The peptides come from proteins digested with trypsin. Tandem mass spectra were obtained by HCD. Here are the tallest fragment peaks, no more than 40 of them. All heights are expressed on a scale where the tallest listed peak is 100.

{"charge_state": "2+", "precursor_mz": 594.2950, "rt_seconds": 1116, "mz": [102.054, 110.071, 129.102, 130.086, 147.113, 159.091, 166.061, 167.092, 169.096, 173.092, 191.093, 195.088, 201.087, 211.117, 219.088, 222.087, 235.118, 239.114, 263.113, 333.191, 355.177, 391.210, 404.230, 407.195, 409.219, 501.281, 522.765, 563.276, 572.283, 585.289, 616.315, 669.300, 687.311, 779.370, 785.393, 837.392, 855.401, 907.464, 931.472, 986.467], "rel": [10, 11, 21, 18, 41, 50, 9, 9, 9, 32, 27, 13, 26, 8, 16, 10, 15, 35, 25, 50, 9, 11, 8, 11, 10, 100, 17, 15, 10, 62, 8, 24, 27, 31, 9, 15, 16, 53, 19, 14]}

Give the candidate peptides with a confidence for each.
1) (+42.01)-THKYDPAWK (0.99)

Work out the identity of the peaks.
110.071,imm. H
129.102,y1-H2O
130.086,y1-NH3
147.113,y1
159.091,imm. W
169.096,internal-PA
263.113,b2-H2O
333.191,y2
355.177,internal-PAW
391.210,b3-H2O
404.230,y3
407.195,internal-KYD
409.219,b3
501.281,y4
522.765,y8^2+
572.283,b4
585.289,prec-H2O^2+
616.315,y5
669.300,b5-H2O
687.311,b5
779.370,y6
837.392,b7-H2O
855.401,b7
907.464,y7

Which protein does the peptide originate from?
Gastricsin (PGC, P20142), residues 45 to 53.